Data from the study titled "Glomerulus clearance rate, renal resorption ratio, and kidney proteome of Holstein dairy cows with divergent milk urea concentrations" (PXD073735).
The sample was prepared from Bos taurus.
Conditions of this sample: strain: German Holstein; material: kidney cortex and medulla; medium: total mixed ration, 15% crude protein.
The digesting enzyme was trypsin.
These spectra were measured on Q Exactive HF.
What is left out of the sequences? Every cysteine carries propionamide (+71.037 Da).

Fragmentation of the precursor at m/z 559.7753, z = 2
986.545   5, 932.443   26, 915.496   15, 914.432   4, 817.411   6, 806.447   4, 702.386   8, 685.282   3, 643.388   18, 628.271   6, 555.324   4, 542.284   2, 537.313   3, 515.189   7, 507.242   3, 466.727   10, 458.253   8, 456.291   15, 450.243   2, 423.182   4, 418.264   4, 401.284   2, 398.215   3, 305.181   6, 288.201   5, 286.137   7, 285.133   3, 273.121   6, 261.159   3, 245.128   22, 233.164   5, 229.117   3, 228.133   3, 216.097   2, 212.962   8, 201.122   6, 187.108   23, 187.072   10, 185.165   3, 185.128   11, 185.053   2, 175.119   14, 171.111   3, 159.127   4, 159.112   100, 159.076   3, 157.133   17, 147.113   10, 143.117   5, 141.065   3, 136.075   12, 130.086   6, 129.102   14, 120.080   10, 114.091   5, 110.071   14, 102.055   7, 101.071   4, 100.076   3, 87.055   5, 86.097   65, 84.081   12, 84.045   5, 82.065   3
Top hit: SVDDFHLGTK (confidence 0.99)
Formula: C49H75N13O17 | Calculated monoisotopic mass: 1117.5404 Da | Mass error: -3.9 ppm | Cleavages seen: 7 of 9 | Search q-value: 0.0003 | Species: Bos taurus | Precursor neutral mass: 1117.536 Da | Stretches of unproven order: S1-V2, G8-T9
Peak annotations: 84.081 K-NH3 immonium, 86.097 L/I immonium, 110.071 H immonium, 120.080 F immonium, 129.102 y1-H2O, 130.086 y1-NH3, 141.065 int. GT-H2O, 143.117 int. LG-CO, 147.113 y1, 159.076 int. GT, 159.112 a2, 171.111 int. LG, 187.108 b2, 285.133 int. FH, 305.181 y3, 398.215 int. FHL, 418.264 y4, 466.727 y8++, 515.189 int. DDFH, 537.313 y5-H2O, 555.324 y5, 702.386 y6, 817.411 y7, 914.432 y8-H2O, 932.443 y8